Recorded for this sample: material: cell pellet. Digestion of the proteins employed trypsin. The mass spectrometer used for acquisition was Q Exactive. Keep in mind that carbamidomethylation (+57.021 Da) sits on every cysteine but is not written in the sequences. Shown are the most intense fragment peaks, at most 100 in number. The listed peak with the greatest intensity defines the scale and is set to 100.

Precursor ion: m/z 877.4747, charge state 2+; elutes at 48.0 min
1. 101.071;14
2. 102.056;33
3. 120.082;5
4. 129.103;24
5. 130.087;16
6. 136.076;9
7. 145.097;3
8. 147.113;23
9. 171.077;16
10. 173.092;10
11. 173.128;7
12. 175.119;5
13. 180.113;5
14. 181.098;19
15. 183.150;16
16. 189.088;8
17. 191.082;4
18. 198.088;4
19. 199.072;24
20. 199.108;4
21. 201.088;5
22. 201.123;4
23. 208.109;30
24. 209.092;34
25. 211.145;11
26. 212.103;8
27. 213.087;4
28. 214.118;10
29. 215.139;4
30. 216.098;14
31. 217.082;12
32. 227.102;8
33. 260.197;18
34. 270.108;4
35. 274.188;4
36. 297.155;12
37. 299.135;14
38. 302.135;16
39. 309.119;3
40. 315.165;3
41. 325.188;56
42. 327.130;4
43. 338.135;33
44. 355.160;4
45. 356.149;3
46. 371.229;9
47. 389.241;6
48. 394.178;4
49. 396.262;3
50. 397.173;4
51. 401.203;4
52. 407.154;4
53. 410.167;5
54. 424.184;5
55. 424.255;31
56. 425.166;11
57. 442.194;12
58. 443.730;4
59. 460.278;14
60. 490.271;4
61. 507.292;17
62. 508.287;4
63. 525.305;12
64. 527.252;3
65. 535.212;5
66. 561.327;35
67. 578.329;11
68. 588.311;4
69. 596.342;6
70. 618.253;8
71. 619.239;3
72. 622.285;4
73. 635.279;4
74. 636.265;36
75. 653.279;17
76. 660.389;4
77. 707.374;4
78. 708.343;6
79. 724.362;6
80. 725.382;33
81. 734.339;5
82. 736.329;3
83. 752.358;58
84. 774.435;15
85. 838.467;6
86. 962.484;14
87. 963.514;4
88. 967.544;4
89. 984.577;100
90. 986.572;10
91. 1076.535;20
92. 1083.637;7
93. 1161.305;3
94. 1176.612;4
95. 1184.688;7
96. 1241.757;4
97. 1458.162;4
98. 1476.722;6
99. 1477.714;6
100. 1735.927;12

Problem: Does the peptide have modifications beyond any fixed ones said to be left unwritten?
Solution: Modifications to report: none.

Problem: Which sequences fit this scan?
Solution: QPESQTVPINVTAEIK - 99%

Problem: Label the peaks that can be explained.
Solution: {"101.071": "a1+", "102.056": "immonium E", "129.103": "y1-H2O+", "130.087": "y1-NH3+", "145.097": "internal TA-CO", "147.113": "y1+", "173.092": "internal TA", "173.128": "internal TV-CO", "183.150": "internal PI-CO", "189.088": "internal ES-CO", "198.088": "internal SQ-H2O", "199.072": "internal ES-H2O", "199.108": "internal PE-CO", "201.088": "internal AE", "201.123": "internal TV", "208.109": "b2-H2O+", "209.092": "b2-NH3+", "211.145": "internal PI", "214.118": "internal NV", "216.098": "internal SQ", "217.082": "internal ES", "227.102": "internal PE", "260.197": "y2+", "297.155": "internal NVT-H2O", "302.135": "internal TAE", "315.165": "internal NVT", "325.188": "internal PIN", "338.135": "b3-NH3+", "355.160": "b3+", "371.229": "y3-H2O+", "389.241": "y3+", "401.203": "internal VTAE", "424.184": "b4-H2O+", "424.255": "internal VPIN", "425.166": "b4-NH3+", "442.194": "b4+", "460.278": "y4+", "525.305": "internal PINVT", "561.327": "y5+", "596.342": "internal PINVTA", "660.389": "y6+", "752.358": "b7-H2O+", "774.435": "y7+", "962.484": "b9-H2O+", "967.544": "y9-NH3+", "984.577": "y9+", "1076.535": "b10-H2O+", "1083.637": "y10+", "1184.688": "y11+", "1476.722": "b14-H2O+", "1477.714": "b14-NH3+"}

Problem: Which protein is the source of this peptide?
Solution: Ig-like domain-containing protein (HMPREF9195_00510, A0AA87TFS6, Treponema medium), residues 723 to 738.

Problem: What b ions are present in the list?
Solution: b3 and b4.

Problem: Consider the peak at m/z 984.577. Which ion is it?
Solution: m/z: 984.577 | Ion: y9+ | Description: the last 9 residues (PINVTAEIK), charge 1+